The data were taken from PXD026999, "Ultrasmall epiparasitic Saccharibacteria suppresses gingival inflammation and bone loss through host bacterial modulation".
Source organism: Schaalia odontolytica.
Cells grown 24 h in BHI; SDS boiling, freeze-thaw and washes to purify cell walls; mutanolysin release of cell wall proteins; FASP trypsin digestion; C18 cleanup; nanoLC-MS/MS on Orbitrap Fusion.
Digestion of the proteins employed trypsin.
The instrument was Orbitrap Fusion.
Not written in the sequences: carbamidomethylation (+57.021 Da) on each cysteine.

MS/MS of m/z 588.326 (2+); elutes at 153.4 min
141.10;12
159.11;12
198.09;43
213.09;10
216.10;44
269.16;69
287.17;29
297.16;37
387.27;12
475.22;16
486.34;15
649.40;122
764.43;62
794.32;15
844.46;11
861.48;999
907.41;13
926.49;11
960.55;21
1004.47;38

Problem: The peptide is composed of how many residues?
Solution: Length: 11 residues.

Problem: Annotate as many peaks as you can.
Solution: 387.27 is y3 +IVR, 486.34 is y4 +V, 649.40 is y5 +Y, 764.43 is y6 +D, 861.48 is y7 +P, 960.55 is y8 +V, 216.10 is b3 +AGS, 844.46 is y7-NH3, 198.09 is b3-H2O, 297.16 is b4-H2O, 213.09 is internal PD, 475.22 is internal VPDY

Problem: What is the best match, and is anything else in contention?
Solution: AGSVPDYVIVR
Estimated probability: 0.99
Other candidates: -